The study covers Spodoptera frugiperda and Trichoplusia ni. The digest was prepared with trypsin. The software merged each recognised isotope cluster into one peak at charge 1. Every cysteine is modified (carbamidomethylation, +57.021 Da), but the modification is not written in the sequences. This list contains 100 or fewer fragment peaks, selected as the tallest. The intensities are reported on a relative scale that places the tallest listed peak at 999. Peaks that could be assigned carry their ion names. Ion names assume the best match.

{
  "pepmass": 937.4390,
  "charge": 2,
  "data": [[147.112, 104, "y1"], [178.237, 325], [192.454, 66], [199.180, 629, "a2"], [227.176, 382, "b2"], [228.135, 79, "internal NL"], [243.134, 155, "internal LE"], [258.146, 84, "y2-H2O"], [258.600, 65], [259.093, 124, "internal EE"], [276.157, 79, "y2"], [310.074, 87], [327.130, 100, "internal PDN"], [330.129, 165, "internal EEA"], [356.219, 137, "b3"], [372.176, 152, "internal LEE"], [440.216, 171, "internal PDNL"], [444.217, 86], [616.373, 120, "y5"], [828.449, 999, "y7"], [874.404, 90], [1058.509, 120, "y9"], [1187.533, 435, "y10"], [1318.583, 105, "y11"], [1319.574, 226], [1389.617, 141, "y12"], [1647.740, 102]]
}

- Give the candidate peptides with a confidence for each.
  ILEEAMEN[Deamidated]DPDNLIEK [very likely]

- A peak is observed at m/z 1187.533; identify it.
  m/z 1187.533: y10, the last 10 residues (ENDPDNLIEK), charge 1+.

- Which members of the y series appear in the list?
  y1, y2, y5, y7, y9, y10, y11 and y12.

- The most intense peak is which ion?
  The peak at m/z 828.449 is the ion y7, which here means the last 7 residues (PDNLIEK), charge 1+.

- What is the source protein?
  Sterol carrier protein 2 (LOC113497353, A0A7E5VWG5, Trichoplusia ni), residues 421 to 436.